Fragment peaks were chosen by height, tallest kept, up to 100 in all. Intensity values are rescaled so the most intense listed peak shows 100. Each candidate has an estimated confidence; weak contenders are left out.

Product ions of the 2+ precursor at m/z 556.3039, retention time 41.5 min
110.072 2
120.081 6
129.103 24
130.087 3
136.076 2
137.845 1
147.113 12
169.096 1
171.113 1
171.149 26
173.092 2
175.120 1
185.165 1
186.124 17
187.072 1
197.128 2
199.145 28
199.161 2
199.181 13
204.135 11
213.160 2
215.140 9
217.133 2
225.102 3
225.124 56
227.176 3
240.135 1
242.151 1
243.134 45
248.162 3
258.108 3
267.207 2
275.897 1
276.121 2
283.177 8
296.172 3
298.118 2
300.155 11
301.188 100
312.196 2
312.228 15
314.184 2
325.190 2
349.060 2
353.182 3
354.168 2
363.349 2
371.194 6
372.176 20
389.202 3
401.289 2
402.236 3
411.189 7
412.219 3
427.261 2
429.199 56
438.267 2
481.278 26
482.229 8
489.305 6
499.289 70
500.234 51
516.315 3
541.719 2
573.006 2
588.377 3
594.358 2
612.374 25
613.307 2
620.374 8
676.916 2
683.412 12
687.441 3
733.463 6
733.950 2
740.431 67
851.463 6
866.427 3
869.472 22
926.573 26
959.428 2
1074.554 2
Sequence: (ac)-SLEGALPTPGK
Confidence: 99%
Other possibilities: none found
Mods: acetylation on the N-terminus
Formula: C49H82N12O17
Calculated monoisotopic mass: 1110.5921 Da
Precursor mass error: +1.0 ppm
Matched intensity: 76%
Organism: Homo sapiens
Neutral mass: 1110.593 Da
Stretches of unproven order: S1-L2
Fragment annotation: 129.103: y1-H2O, 130.087: y1-NH3, 147.113: y1, 186.124: y2-H2O, 187.072: int EG, 204.135: y2, 215.140: a2, 225.124: b2-H2O, 242.151: int GAL, 243.134: b2, 258.108: int EGA, 283.177: y3-H2O, 300.155: int LEG, 301.188: y3, 353.182: int PTPG, 354.168: b3-H2O, 371.194: int LEGA, 372.176: b3, 402.236: y4, 411.189: b4-H2O, 429.199: b4, 481.278: y5-H2O, 482.229: b5-H2O, 499.289: y5, 500.234: b5, 594.358: y6-H2O, 612.374: y6, 683.412: y7, 740.431: y8, 851.463: y9-H2O, 869.472: y9

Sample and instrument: Organism(s): Homo sapiens. Dissociation method: HCD.